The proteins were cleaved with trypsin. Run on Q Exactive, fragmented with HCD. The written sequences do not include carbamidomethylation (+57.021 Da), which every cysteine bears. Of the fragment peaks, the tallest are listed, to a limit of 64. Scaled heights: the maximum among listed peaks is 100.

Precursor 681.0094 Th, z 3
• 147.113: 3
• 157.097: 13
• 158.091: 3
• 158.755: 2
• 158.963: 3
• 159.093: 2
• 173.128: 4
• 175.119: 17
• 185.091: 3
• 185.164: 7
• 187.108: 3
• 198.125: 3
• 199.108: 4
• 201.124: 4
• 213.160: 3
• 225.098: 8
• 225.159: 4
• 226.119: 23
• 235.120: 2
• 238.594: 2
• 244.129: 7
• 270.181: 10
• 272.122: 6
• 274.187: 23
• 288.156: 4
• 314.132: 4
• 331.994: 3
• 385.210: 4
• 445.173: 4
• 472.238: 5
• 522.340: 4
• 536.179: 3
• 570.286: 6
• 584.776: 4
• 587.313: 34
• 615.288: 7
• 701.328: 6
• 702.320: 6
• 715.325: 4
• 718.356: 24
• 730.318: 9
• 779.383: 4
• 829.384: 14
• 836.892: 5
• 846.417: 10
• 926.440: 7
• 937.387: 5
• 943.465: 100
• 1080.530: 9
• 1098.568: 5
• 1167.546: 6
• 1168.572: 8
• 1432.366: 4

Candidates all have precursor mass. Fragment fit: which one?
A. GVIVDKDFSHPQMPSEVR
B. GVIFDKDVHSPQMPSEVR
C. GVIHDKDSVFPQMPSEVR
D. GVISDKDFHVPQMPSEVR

Answer: A
Matched b and y ions stand at 15 for A, 11 for B, 10 for C and 10 for D.

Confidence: very strong
Peak labels: {"175.119": "y1", "274.187": "y2", "587.313": "y5", "718.356": "y6", "846.417": "y7", "943.465": "y8", "472.238": "y8++", "1080.530": "y9", "1167.546": "y10", "715.325": "y12++", "779.383": "y13++", "836.892": "y14++", "157.097": "b2", "270.181": "b3", "1098.568": "b10", "158.091": "y1-NH3", "570.286": "y5-NH3", "701.328": "y6-NH3", "829.384": "y7-NH3", "926.440": "y8-NH3", "185.091": "int(PS)", "185.164": "int(VI-CO)", "198.125": "int(PQ-CO)", "213.160": "int(VI)", "225.098": "int(SH)", "226.119": "int(PQ)", "235.120": "int(HP)", "244.129": "int(DK)", "445.173": "int(MPSE)"}